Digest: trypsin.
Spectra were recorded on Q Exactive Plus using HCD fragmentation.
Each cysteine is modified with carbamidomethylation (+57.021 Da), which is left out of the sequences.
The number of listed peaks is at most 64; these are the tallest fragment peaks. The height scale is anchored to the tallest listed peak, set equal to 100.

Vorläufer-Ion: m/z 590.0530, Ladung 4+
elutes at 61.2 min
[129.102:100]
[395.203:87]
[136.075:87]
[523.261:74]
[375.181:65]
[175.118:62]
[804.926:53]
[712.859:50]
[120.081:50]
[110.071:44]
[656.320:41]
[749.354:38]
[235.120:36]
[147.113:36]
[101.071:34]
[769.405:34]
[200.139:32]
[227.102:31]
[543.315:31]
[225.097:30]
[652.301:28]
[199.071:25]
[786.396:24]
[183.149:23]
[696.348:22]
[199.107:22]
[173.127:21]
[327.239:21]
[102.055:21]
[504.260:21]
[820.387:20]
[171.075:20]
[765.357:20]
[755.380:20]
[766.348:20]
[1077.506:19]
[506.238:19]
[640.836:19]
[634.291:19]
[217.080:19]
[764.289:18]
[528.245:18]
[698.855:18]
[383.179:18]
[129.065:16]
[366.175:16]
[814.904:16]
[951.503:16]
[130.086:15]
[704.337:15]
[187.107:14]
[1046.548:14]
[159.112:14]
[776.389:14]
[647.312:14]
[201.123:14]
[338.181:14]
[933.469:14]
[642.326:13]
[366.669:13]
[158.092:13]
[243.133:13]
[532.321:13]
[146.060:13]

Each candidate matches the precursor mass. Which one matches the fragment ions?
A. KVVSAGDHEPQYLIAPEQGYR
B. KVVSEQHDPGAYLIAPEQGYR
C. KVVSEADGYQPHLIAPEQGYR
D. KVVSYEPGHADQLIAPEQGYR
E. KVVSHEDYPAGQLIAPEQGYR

C = KVVSEADGYQPHLIAPEQGYR.

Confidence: high
Marked peaks: 175.118 -> y1, 338.181 -> y2, 395.203 -> y3, 523.261 -> y4, 652.301 -> y5, 749.354 -> y6, 375.181 -> y6++, 820.387 -> y7, 933.469 -> y8, 1046.548 -> y9, 640.836 -> y11++, 814.904 -> y14++, 327.239 -> b3, 543.315 -> b5, 786.396 -> b8, 1077.506 -> b10, 656.320 -> b12++, 712.859 -> b13++, 769.405 -> b14++, 804.926 -> b15++, 158.092 -> y1-NH3, 506.238 -> y4-NH3, 634.291 -> y5-H2O, 366.175 -> y6-H2O++, 366.669 -> y6-NH3++, 696.348 -> y12-NH3++, 647.312 -> b12-H2O++, 704.337 -> b13-NH3++, 159.112 -> int. VS-CO, 187.107 -> int. VS, 199.071 -> int. SE-H2O, 199.107 -> int. PE-CO, 217.080 -> int. SE, 227.102 -> int. PE, 235.120 -> int. PH, 532.321 -> int. PHLIA, 101.071 -> Q immonium, 102.055 -> E immonium, 110.071 -> H immonium, 136.075 -> Y immonium